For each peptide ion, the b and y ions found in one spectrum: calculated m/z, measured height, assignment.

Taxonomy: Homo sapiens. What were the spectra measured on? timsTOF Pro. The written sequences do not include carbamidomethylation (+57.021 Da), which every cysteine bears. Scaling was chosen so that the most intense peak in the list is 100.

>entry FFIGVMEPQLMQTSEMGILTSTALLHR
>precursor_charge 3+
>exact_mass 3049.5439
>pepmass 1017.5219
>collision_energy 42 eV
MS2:
295.144, 74 "b2+" | 408.228, 59 "b3+" | 425.262, 73 "y3+" | 465.250, 50 "b4+" | 564.318, 68 "b5+" | 695.359, 40 "b6+" | 710.431, 44 "y6+" | 764.911, 100 "y14++" | 797.463, 53 "y7+" | 824.401, 23 "b7+"
879.464, 83 "y16++" | 898.510, 41 "y8+" | 921.454, 34 "b8+" | 944.985, 60 "y17++" | 1001.527, 40 "y18++" | 1011.595, 35 "y9+" | 1114.082, 99 "y20++" | 1162.597, 24 "b10+" | 1178.604, 44 "y21++" | 1181.700, 38 "y11+"
1244.124, 62 "y22++" | 1293.637, 21 "b11+" | 1322.169, 50 "y24++" | 1378.711, 38 "y25++"
$$$$

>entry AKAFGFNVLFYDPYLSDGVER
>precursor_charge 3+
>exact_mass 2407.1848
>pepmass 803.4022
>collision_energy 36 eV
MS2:
271.176, 52 "b3+" | 460.251, 47 "y4+" | 518.259, 64 "y9++" | 548.303, 100 "b10++" | 575.278, 57 "y5+" | 575.772, 65 "y10++" | 622.335, 42 "b6+" | 662.310, 78 "y6+" | 687.348, 74 "b12++" | 736.378, 45 "b7+"
775.394, 37 "y7+" | 835.446, 56 "b8+" | 938.458, 62 "y8+" | 948.530, 24 "b9+" | 1035.510, 33 "y9+" | 1095.599, 6 "b10+" | 1150.537, 53 "y10+" | 1258.662, 52 "b11+" | 1373.689, 52 "b12+"
$$$$

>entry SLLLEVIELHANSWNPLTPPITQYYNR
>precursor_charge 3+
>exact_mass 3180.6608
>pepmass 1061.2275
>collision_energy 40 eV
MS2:
556.334, 56 "b5+" | 576.296, 82 "y9++" | 626.820, 71 "y10++" | 655.403, 100 "b6+" | 710.396, 60 "b13++" | 731.888, 93 "y12++" | 768.487, 60 "b7+" | 788.910, 77 "y13++" | 860.457, 63 "b15++" | 908.983, 48 "b16++"
925.465, 53 "y15++" | 965.525, 74 "b17++" | 1016.049, 65 "b18++" | 1054.532, 76 "y8+" | 1151.584, 48 "y9+" | 1169.644, 16 "b21++"
$$$$

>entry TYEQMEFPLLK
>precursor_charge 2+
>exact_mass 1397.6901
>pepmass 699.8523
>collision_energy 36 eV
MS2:
265.118, 86 "b2+" | 373.281, 100 "y3+" | 394.161, 57 "b3+" | 470.334, 77 "y4+" | 522.219, 58 "b4+" | 617.402, 76 "y5+" | 746.445, 49 "y6+" | 782.303, 67 "b6+" | 877.485, 68 "y7+" | 1005.544, 9 "y8+"
1134.586, 60 "y9+"
$$$$

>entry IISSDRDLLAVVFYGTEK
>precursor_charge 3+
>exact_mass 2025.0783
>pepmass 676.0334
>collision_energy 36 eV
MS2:
227.175, 16 "b2+" | 377.203, 17 "y3+" | 434.225, 22 "y4+" | 450.743, 22 "b8++" | 516.266, 16 "b5+" | 542.803, 15 "b10++" | 597.288, 34 "y5+" | 620.353, 3 "y11++" | 744.356, 22 "y6+" | 787.394, 50 "b7+"
813.430, 20 "y14++" | 843.425, 16 "y7+" | 856.946, 32 "y15++" | 900.462, 18 "y16++" | 900.479, 100 "b8+" | 942.493, 22 "y8+" | 957.004, 43 "y17++" | 1013.530, 12 "y9+" | 1013.563, 55 "b9+" | 1084.600, 56 "b10+"
1183.668, 15 "b11+" | 1239.698, 29 "y11+"
$$$$

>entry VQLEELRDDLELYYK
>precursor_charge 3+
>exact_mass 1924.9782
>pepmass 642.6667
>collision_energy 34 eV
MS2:
228.134, 58 "b2+" | 310.176, 74 "y2+" | 473.239, 53 "y3+" | 586.324, 62 "y4+" | 664.348, 66 "y10++" | 728.870, 45 "y11++" | 793.391, 100 "y12++" | 828.450, 52 "y6+" | 849.933, 65 "y13++" | 913.962, 8 "y14++"
1340.669, 47 "b11+"
$$$$

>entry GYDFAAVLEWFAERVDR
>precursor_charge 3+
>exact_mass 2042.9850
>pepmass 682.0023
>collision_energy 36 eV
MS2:
221.092, 34 "b2+" | 336.119, 39 "b3+" | 539.775, 57 "y8++" | 625.262, 26 "b6+" | 660.838, 69 "y10++" | 710.373, 32 "y11++" | 745.891, 100 "y12++" | 781.410, 60 "y13++" | 854.944, 29 "y14++" | 892.464, 41 "y7+"
912.457, 40 "y15++"
$$$$

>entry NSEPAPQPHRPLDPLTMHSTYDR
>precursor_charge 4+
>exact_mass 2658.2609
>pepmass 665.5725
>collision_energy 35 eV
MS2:
331.125, 73 "b3+" | 554.257, 60 "y4+" | 610.790, 72 "y10++" | 641.289, 69 "y5+" | 668.304, 36 "y11++" | 724.326, 66 "b7+" | 773.372, 49 "y13++" | 778.348, 8 "y6+" | 909.388, 38 "y7+" | 968.478, 100 "y16++"
1010.436, 8 "y8+" | 1220.573, 65 "y10+"
$$$$